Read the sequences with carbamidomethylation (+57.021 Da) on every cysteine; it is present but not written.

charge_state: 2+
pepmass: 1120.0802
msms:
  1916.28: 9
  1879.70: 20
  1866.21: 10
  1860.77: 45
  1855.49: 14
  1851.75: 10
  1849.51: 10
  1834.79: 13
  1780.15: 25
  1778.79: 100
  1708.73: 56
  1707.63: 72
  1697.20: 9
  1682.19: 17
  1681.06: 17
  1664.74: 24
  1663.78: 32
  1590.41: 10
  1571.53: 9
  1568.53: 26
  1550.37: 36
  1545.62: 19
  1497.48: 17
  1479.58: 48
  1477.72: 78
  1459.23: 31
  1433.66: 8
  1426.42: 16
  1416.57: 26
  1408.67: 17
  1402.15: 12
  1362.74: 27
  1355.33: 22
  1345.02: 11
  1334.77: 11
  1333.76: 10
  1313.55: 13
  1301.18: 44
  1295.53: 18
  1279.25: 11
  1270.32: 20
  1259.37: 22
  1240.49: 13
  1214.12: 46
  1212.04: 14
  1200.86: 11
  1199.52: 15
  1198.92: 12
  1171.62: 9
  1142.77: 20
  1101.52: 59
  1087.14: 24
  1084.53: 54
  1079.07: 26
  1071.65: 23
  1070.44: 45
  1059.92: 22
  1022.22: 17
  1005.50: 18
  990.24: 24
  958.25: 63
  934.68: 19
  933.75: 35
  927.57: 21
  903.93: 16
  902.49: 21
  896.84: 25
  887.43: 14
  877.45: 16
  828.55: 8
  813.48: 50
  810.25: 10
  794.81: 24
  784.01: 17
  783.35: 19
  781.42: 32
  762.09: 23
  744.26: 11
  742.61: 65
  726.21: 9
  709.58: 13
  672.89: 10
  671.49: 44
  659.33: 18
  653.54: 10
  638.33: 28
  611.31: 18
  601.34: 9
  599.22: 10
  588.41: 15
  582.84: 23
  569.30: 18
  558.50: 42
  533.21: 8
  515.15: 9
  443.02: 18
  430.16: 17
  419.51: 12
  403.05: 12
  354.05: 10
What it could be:
- M(ox)TLVASE(me)DYGDTLAAIQGLLK (very likely, 90%)
Calculated monoisotopic mass: 2238.1454 Da
Precursor error: +0.2 ppm
Backbone bonds with an ion: 12 of 20
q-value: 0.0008
Protein: Spectrin alpha chain, non-erythrocytic 1 (SPTAN1, Q13813)
Protein positions: 1890-1910
Species: Homo sapiens
Observed mass: 2238.146 Da
Ion assignments:
y4 430.16
y5 558.50
b6-H2O 601.34
y6 671.49
y7 742.61
b7-H2O 744.26
b7 762.09
y8 813.48
b8 877.45
y11 1142.77
y12 1199.52
b12-H2O 1295.53
b12 1313.55
y13 1362.74
b13-H2O 1408.67
b13 1426.42
y14 1477.72
b14-H2O 1479.58
b14 1497.48
b15 1568.53
b16-H2O 1663.78
b16-H2O isotope 1664.74
y16 1707.63
y16 isotope 1708.73
y17 1778.79

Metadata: The specimen is from Homo sapiens. The sample: strain: MCF-7; material: cells; extract: immunoprecipitate, in-gel trypsin digest. Protein digestion was performed with trypsin. Expect fragment mass errors of up to 0.5 m/z.